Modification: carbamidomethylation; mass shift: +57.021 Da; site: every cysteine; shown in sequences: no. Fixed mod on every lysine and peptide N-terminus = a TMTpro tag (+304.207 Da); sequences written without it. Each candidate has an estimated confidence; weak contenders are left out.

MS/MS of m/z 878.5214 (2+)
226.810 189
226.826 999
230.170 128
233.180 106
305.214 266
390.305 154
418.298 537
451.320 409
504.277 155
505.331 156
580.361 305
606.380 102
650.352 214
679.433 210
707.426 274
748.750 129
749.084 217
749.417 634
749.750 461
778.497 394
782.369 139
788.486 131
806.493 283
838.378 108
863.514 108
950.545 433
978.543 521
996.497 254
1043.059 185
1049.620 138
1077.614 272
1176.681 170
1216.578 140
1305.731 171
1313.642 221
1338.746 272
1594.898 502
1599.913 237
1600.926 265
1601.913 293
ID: LSTTVGDVVEK (almost certain, 99%)
Precursor error: +0.4 ppm
Share of listed intensity explained: 49%
Cleavages seen: 10 of 10
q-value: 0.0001
Protein's organism: Bdellovibrio bacteriovorus
Measured neutral mass: 1755.028 Da
Stretches of unproven order: none
Fragment assignments: 305.21 cleaved tag | 390.31 a1 | 418.30 b1 | 451.32 y1 | 505.33 b2 | 580.36 y2 | 606.38 b3 | 679.43 y3 | 707.43 b4 | 778.50 y4 | 788.49 b5-H2O | 806.49 b5 | 863.51 b6 | 950.55 y6 | 978.54 b7 | 1049.62 y7 | 1077.61 b8 | 1176.68 b9 | 1305.73 b10 | 1338.75 y10

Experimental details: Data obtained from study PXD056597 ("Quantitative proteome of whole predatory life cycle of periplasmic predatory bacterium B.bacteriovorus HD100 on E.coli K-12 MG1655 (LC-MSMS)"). The sample material stems from Bdellovibrio bacteriovorus HD100. Recorded for this sample: strain: HD100 and K-12 MG1655; material: cell pellet; genotype: wild type; medium: Ca/HEPES buffer. Enzymatic digestion was performed using trypsin. Instrument: Orbitrap Fusion Lumos.